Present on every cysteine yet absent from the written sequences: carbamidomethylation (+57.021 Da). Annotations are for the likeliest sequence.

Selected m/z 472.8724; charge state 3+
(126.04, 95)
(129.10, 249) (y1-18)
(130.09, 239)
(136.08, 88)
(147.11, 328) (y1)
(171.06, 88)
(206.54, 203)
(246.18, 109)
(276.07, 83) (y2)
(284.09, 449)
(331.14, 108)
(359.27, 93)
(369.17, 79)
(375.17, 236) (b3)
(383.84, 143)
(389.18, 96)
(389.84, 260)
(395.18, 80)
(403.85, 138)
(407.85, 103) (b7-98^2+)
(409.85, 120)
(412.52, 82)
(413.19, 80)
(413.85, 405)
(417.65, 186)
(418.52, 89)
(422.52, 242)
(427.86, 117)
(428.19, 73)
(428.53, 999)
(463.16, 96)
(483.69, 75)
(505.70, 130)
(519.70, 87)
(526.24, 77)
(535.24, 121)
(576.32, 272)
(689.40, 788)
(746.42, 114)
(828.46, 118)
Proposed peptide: LFNNT[Phospho]LQ[Deamidated]N[Deamidated]NEK
Conf.: doubtful, 25%
Close rivals: LFNN[Deamidated]T[Phospho]LQN[Deamidated]NEK (doubtful, 25%); LFNNT[Phospho]LQN[Deamidated]NEK at M+1 (doubtful, 15%); LFN[Deamidated]NT[Phospho]LQN[Deamidated]NEK (doubtful, 15%)
Precursor neutral mass: 1415.595 Da

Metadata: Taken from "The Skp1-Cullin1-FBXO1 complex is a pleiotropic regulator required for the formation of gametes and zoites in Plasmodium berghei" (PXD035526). Derived from Plasmodium berghei anka. Recorded for this sample: strain: ANKA; extract: anti-HA co-immunoprecipitation. Fragment masses are of low resolution, good to about 0.5 m/z.